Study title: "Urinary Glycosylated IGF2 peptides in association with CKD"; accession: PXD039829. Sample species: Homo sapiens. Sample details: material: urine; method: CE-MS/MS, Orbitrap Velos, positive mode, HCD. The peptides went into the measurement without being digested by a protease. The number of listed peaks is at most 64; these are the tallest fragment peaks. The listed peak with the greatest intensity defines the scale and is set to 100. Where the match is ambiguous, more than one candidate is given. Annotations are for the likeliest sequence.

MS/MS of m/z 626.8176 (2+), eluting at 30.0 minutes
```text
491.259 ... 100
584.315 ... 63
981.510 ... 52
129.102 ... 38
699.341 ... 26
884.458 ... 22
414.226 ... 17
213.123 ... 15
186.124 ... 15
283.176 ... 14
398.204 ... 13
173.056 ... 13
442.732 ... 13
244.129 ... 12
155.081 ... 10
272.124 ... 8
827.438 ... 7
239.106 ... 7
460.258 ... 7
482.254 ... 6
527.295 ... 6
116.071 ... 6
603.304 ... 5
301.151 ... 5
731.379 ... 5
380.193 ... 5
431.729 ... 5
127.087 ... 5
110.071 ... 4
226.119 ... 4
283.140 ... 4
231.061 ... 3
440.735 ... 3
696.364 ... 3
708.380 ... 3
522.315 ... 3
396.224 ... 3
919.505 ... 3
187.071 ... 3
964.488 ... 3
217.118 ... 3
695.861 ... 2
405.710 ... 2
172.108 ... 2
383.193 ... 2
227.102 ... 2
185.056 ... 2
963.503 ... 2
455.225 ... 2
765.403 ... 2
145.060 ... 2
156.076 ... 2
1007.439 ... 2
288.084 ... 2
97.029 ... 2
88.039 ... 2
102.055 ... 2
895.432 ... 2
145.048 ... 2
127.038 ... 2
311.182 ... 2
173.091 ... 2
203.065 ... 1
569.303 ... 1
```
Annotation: a1 = 88.039; y1-18 = 102.055; int(PG-28) = 127.087; a2 = 145.060; int(PG) = 155.081; b2 = 173.056; int(GK) = 186.124; y2 = 217.118; a3 = 244.129; b3 = 272.124; int(PGK) = 283.176; int(GKD) = 301.151; int(GPR) = 311.182; int(PGKD) = 398.204; y8-17^2+ = 405.710; y8^2+ = 414.226; y9^2+ = 442.732; int(PGKDG) = 455.225; y10-18^2+ = 482.254; y10^2+ = 491.259; y5 = 527.295; y12^2+ = 569.303; y6 = 584.315; y7 = 699.341; y8 = 827.438; y9 = 884.458; y10-18 = 963.503; y10-17 = 964.488; y10 = 981.510
Peptide: DGVPGKDGPRGPT
Match confidence: high
Molecular formula: C52H85N17O19
Share of listed intensity explained: 73%
Bond coverage: 9 of 12
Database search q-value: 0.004
Protein: Collagen alpha-1(III) chain (COL3A1, P02461)
Location: 752-764
Taxon: Homo sapiens
Precursor neutral mass: 1251.621 Da
Stretches of unproven order: P9-G11, P12-T13